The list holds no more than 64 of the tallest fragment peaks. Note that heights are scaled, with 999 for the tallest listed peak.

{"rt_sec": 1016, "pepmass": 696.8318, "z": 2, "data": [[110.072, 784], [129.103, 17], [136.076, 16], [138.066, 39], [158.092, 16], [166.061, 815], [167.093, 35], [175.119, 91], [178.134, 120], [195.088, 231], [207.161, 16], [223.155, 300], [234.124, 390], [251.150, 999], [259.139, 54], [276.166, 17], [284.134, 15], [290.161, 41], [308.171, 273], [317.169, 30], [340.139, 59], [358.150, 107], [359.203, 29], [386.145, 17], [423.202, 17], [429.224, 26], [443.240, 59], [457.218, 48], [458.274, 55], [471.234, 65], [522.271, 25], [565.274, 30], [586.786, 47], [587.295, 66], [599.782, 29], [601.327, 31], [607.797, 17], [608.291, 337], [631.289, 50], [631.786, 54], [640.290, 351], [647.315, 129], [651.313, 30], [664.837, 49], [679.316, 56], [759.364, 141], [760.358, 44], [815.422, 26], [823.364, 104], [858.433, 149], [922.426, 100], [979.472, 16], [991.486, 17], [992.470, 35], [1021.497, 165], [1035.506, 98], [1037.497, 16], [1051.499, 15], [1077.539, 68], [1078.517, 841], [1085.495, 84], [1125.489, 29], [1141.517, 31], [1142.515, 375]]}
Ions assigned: {"y1 +R": 175.119, "y2 +T": 276.166, "y3 +M[Oxidation]": 423.202, "y4 +V": 522.271, "y5 +E": 651.313, "y6 +D[Carbamidomethyl]": 823.364, "y7 +V": 922.426, "y8 +Y": 1085.495, "y9 +G": 1142.515, "y10²⁺ +H": 640.290, "b2 +IH": 251.150, "b3 +G": 308.171, "b4 +Y": 471.234, "y1-NH3": 158.092, "y2-NH3": 259.139, "y3-CH4SO": 359.203, "y4-CH4SO": 458.274, "y6-CH4SO": 759.364, "y7-CH4SO": 858.433, "y8-CH4SO": 1021.497, "y9-CH4SO": 1078.517, "y9-NH3": 1125.489, "y10-CH4SO²⁺": 608.291, "y10-H2O²⁺": 631.289, "b3-H2O": 290.161, "a2": 223.155, "a4": 443.240, "prec-CH4SO²⁺": 664.837, "internal HG-CO": 167.093, "internal HG": 195.088, "internal HGY": 358.150, "internal HGYV": 457.218, "imm H": 110.072, "imm Y": 136.076, "y10-H2O²⁺ iso1": 631.786}
Ranking: {"IHGYVD[Carbamidomethyl]EVM[Oxidation]TR": 0.85}
Modified residues: carbamidomethylation on D6 and oxidation on M9
Calculated mass: 1391.6504 Da
Cleavages seen: 10 of 10
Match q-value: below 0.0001
Protein: NAD-dependent protein deacylase sirtuin-6 (SIRT6, Q8N6T7)
Position in protein: 254-264
Neutral mass: 1391.649 Da
Order not fixed by the main ion series: none

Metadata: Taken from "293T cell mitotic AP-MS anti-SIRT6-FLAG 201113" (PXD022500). The specimen is from Homo sapiens. Experimental condition: strain: HEK293T; material: cells; treatment: paclitaxel (mitotic arrest); time: mitosis; medium: DMEM with 10% fetal bovine serum; extract: anti-FLAG immunoprecipitation, in-gel digest. Digest: trypsin. Which instrument and fragmentation? Q Exactive HF and HCD.